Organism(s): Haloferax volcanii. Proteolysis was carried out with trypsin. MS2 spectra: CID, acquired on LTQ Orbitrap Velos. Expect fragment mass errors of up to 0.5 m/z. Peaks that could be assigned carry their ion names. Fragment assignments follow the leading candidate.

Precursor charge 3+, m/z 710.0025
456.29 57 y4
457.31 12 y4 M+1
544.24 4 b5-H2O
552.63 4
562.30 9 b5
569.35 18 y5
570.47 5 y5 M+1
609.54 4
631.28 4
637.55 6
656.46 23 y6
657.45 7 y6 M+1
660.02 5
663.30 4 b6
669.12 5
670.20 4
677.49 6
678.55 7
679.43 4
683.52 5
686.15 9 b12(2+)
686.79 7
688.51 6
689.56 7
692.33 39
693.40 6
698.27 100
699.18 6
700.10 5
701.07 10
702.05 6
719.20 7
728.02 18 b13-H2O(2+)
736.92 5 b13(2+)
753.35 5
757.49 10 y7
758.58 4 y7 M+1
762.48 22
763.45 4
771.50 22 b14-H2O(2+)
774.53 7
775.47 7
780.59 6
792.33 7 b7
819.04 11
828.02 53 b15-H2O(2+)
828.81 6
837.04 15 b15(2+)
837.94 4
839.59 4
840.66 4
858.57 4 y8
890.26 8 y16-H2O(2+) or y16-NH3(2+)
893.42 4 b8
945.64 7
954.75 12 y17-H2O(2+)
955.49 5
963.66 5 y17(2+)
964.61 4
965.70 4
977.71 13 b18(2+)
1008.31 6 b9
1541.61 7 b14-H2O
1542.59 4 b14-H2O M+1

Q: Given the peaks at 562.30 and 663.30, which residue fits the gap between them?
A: Difference 101.00, in line with threonine (T) (residue mass 101.05).

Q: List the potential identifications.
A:
#1 TTETETETDFDTTSLPAIR [secure, 99%]

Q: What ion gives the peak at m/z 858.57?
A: m/z 858.57 is assigned as y8, that is, the last 8 residues (TTSLPAIR), charge 1+.

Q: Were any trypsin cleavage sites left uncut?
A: No missed sites.

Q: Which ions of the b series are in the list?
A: b5, b6, b7, b8, b9, b12, b13, b15 and b18.

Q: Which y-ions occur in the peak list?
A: y4, y5, y6, y7, y8 and y17.